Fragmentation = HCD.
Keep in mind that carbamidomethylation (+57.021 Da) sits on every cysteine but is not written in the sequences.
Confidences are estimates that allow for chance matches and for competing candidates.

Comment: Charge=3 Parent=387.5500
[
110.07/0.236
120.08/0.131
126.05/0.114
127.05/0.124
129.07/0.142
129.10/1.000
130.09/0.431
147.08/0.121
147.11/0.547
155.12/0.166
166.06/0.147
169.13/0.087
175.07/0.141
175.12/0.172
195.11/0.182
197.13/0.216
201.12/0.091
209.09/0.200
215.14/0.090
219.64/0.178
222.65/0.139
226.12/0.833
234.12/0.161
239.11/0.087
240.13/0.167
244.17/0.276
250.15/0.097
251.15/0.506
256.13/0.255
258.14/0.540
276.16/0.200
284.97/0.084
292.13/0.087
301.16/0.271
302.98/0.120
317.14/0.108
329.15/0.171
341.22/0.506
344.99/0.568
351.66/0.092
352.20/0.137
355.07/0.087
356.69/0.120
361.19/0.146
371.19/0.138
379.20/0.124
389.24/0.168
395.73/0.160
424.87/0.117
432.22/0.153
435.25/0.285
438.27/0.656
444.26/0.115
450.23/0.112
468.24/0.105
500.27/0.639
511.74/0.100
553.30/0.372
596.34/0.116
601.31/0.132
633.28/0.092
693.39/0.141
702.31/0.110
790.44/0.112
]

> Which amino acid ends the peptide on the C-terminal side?
Lysine, i.e. K.

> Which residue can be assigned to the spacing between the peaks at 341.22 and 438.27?
gap=97.05; residue=proline (P); residue mass=97.05

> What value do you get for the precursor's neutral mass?
1159.628 Da = 3 × (m/z − 1.00728).

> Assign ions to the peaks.
147.11 -> y1, 244.17 -> y2, 341.22 -> y3, 438.27 -> y4, 219.64 -> y4^2+, 596.34 -> y6, 693.39 -> y7, 790.44 -> y8, 395.73 -> y8^2+, 444.26 -> y9^2+, 175.07 -> b2, 371.19 -> b4, 468.24 -> b5, 129.10 -> y1-H2O, 130.09 -> y1-NH3, 435.25 -> y9-H2O^2+, 256.13 -> b3-H2O, 450.23 -> b5-H2O, 147.08 -> a2, 379.20 -> int(PPPS)

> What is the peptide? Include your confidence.
SSVPPPSAPPPK
How sure: very high
Close rivals: none

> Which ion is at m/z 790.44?
The peak at m/z 790.44 comes from y8, that is, the last 8 residues (PPSAPPPK), charge 1+.

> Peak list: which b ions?
b2, b4 and b5.